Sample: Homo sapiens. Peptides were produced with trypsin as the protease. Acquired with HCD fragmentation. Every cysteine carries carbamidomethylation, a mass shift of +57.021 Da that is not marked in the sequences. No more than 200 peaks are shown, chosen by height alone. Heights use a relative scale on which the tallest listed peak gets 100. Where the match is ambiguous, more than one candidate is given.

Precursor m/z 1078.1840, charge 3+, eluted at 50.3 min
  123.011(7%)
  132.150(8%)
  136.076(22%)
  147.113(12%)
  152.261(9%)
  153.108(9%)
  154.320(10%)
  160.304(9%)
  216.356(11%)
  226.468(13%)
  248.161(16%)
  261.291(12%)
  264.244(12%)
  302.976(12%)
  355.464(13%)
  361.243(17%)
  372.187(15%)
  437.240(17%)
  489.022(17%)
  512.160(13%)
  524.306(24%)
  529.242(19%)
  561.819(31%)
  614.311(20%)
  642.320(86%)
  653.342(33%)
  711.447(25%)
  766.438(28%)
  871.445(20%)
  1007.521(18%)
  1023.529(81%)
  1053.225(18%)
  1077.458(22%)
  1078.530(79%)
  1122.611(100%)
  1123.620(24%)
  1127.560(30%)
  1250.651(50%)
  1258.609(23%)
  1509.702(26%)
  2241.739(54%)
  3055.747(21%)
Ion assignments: 136.08 [immonium Y], 147.11 [y(1)], 248.16 [y(2)], 361.24 [y(3)], 372.19 [b(3)], 524.31 [y(4)], 614.31 [b(5)], 653.34 [y(5)], 766.44 [y(6)], 871.45 [b(8)], 1023.53 [y(8)], 1122.61 [y(9)], 1123.62 [y(9) isotope], 1127.56 [b(10)], 1250.65 [y(10)], 1258.61 [b(11)]
Leading candidate: NKELEGSLQQMYSTNEEQVQEIEYLTK at M+1
How sure: fairly high, 90%
Modified residues: none
Source protein: Cerebellar degeneration-related protein 2-like (CDR2L, Q86X02)
Taxon: Homo sapiens
Neutral mass: 3231.530 Da (M+1 peak)